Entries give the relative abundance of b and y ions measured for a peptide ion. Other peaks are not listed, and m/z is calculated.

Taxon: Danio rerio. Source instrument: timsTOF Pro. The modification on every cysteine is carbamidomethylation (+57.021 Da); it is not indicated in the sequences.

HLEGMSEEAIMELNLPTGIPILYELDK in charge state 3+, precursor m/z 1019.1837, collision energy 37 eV
457.190 19 b8++
492.708 43 b9++
504.266 12 y4+
549.250 41 b10++
614.770 31 b11++
655.287 14 b6+
667.330 29 y5+
679.292 43 b12++
679.882 10 y12++
735.834 24 b13++
736.424 41 y13++
780.414 20 y6+
784.329 8 b7+
792.855 100 b14++
849.397 55 b15++
893.498 10 y7+
897.924 8 b16++
913.372 35 b8+
980.029 43 y17++
984.409 20 b9+
990.551 20 y8+
1033.500 30 b19++
1097.493 41 b10+
1228.534 31 b11+
1358.757 30 y12+

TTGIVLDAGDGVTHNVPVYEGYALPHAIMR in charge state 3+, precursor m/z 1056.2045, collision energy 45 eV
203.103 13 b2+
260.124 83 b3+
306.159 25 y2+
314.173 25 y5++
362.700 34 y6++
373.208 84 b4+
419.242 12 y7++
419.243 33 y3+
454.760 44 y8++
472.277 89 b5+
490.281 52 y4+
536.292 45 y9++
564.803 36 y10++
585.361 53 b6+
627.340 19 y5+
629.324 34 y11++
669.338 7 b14++
700.388 21 b7+
710.856 33 y12++
724.392 100 y6+
726.360 17 b15++
760.390 31 y13++
771.425 12 b8+
775.894 38 b16++
808.916 86 y14++
824.420 47 b17++
828.446 7 b9+
837.476 39 y7+
873.955 67 b18++
908.513 44 y8+
915.472 35 y16++
943.473 28 b10+
955.486 25 b19++
984.001 32 y17++
1020.008 17 b20++
1034.525 6 y18++
1048.518 15 b21++
1071.577 20 y9+
1084.059 17 y19++
1099.563 12 b12+
1112.570 32 y20++
1128.598 45 y10+
1130.050 14 b22++
1165.569 60 b23++
1198.594 31 y22++
1200.611 34 b13+
1222.111 21 b24++
1234.113 47 y23++
1257.641 31 y11+
1291.626 34 y24++
1339.167 19 b26++
1348.168 48 y25++
1397.703 6 y26++
1420.704 20 y12+
1451.713 6 b15+
1550.781 16 b16+
1616.825 7 y14+

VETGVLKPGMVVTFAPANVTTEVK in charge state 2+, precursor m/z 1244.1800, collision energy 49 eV
330.166 55 b3+
387.187 65 b4+
476.271 32 y4+
486.256 67 b5+
577.319 40 y5+
599.340 100 b6+
727.435 34 b7+
790.430 46 y7+
824.488 32 b8+
958.520 21 y9+
1029.557 12 y10+
1277.674 25 y12+

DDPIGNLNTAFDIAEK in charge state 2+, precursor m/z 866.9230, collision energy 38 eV
328.114 100 b3+
347.193 59 y3+
441.198 38 b4+
460.277 24 y4+
498.219 36 b5+
575.304 22 y5+
612.262 38 b6+
722.372 19 y6+
725.346 19 b7+
793.409 15 y7+
839.389 18 b8+
894.457 8 y8+
1008.500 39 y9+
1011.474 13 b10+
1121.584 13 y10+
1158.543 6 b11+
1235.627 25 y11+
1292.648 14 y12+
1386.654 6 b13+

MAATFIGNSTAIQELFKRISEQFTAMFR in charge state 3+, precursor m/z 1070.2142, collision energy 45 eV
203.085 22 b2+
274.122 25 b3+
375.170 79 b4+
453.228 26 y3+
522.238 100 b5+
524.265 31 y4+
625.313 39 y5+
635.322 37 b6+
692.344 18 b7+
693.353 18 y11++
757.401 42 y12++
772.381 17 y6+
806.387 49 b8+
830.935 33 y13++
887.477 11 y14++
893.419 7 b9+
900.440 49 y7+
951.998 34 y15++
1016.028 18 y16++
1065.503 10 b11+
1072.570 16 y17++
1108.088 30 y18++
1116.514 36 y9+
1158.612 34 y19++
1202.128 37 y20++
1259.150 24 y21++
1287.660 25 y22++
1344.202 43 y23++
1417.737 20 y24++
1468.260 38 y25++

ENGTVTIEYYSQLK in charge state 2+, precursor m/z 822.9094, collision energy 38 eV
244.093 23 b2+
301.114 26 b3+
388.255 28 y3+
402.162 58 b4+
475.287 35 y4+
501.230 19 b5+
602.278 31 b6+
638.351 33 y5+
715.362 15 b7+
801.414 45 y6+
844.405 25 b8+
930.457 100 y7+
1007.468 6 b9+
1043.541 27 y8+
1144.589 38 y9+
1243.657 10 y10+
1344.705 17 y11+
1401.726 5 y12+